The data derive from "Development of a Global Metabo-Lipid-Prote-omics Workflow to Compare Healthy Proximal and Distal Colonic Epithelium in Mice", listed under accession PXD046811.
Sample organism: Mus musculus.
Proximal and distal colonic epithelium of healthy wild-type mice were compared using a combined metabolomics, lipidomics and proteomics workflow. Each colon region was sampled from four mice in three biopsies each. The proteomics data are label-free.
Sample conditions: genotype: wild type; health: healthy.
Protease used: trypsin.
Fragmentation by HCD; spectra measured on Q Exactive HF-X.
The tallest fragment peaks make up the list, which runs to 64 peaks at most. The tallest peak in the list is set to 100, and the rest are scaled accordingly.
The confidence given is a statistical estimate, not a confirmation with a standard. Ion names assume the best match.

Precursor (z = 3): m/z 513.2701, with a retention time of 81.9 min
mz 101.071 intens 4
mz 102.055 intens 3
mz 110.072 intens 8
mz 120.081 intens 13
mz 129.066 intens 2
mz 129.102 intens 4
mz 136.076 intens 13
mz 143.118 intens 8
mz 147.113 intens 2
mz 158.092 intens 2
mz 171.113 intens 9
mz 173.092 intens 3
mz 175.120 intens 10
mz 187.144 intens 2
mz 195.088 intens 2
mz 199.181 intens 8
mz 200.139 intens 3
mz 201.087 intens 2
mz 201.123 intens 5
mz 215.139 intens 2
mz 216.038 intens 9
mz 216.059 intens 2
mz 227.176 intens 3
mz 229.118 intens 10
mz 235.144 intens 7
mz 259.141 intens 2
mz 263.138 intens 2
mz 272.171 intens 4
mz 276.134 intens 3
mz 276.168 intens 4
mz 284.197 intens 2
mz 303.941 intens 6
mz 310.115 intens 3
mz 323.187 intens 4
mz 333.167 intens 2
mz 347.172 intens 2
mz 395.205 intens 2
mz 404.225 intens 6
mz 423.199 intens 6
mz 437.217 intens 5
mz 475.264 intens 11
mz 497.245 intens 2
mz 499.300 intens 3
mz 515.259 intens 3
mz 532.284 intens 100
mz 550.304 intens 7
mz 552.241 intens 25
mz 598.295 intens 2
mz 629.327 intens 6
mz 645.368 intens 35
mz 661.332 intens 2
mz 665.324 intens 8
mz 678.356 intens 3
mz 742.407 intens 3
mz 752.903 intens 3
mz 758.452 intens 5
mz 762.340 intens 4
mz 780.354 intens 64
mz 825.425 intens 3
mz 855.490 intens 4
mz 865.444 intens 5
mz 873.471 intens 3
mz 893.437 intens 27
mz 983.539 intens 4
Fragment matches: [(532.284, "y5+"), (780.354, "b7+"), (645.368, "y6+"), (893.437, "b8+"), (552.241, "b5+"), (475.264, "y4+"), (229.118, "internal DL"), (175.120, "y1+"), (199.181, "internal IL-CO"), (110.072, "imm(H)"), (665.324, "b6+"), (423.199, "b4+"), (404.225, "y3+"), (865.444, "a8+"), (201.123, "internal DL-CO"), (758.452, "y7+"), (323.187, "y6++"), (101.071, "imm(Q)"), (762.340, "b7-H2O+"), (276.168, "y2+"), (310.115, "b3+"), (515.259, "y5-NH3+"), (873.471, "y8+"), (227.176, "internal IL"), (102.055, "imm(E)"), (195.088, "b2+"), (333.167, "b6++"), (395.205, "a4+"), (129.066, "internal GA"), (259.141, "y2-NH3+"), (158.092, "y1-NH3+")]
Likeliest peptide: HGDLELDILGAQTR (confidence 99%)
Mods: none | Precursor mass error: -0.7 ppm | Share of listed intensity explained: 72% | Bonds covered: 12 of 13 | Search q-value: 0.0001 | Source protein: Chondroitin sulfate proteoglycan 4 (Cspg4, Q8VHY0) | Location: 479-492 | Protein's organism: Mus musculus | Precursor neutral mass: 1536.788 Da | Residues whose order the peaks leave open: H1-G2
Probably mixed in: AVLLDLEPR [z=2] - b2+ 171.113, y2+ 272.171, b3+ 284.197, y5+ 629.327, y6+ 742.407, y7+ 855.490